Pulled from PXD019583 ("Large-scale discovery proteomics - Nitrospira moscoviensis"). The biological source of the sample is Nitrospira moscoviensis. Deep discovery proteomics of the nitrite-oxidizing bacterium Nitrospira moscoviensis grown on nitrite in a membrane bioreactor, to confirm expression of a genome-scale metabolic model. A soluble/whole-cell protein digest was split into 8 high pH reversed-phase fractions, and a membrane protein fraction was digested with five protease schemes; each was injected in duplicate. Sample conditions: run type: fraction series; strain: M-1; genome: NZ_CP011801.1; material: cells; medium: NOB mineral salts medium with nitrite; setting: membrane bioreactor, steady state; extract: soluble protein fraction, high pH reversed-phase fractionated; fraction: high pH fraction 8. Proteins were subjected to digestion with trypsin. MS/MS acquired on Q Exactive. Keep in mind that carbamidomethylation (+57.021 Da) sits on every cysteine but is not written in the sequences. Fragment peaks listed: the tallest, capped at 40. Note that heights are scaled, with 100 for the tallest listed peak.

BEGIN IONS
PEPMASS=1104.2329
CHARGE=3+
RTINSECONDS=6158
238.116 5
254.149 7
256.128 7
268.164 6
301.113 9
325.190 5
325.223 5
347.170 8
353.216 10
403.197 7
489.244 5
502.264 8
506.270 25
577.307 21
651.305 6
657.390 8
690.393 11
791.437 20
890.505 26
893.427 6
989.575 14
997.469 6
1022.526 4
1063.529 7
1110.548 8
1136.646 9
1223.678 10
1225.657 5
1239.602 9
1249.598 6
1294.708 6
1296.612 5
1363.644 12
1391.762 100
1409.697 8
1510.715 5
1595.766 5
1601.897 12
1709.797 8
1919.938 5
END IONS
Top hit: AQFPSESHLLEGLGENPLPASFVVTLAPSFR - 99%
Modified residues: none
Calculated mass: 3309.7034 Da
Bonds covered: 18 of 30
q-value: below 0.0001
Source protein: Cell division protein FtsX (NITMOv2_3560, A0A0K2GH69)
Precursor neutral mass: 3309.677 Da
Peak labels: 238.116 -> int(PAS-H2O), 256.128 -> int(PAS), 301.113 -> int(GEN), 347.170 -> b3, 403.197 -> int(PASF), 489.244 -> y4-NH3, 502.264 -> int(PASFV), 506.270 -> y4, 577.307 -> y5, 651.305 -> int(PSESHL), 690.393 -> y6, 791.437 -> y7, 890.505 -> y8, 989.575 -> y9, 997.469 -> b9, 1110.548 -> b10, 1136.646 -> y10, 1223.678 -> y11, 1239.602 -> b11, 1294.708 -> y12, 1296.612 -> b12, 1391.762 -> y13, 1409.697 -> b13, 1595.766 -> b15, 1601.897 -> y15, 1709.797 -> b16, 1919.938 -> b18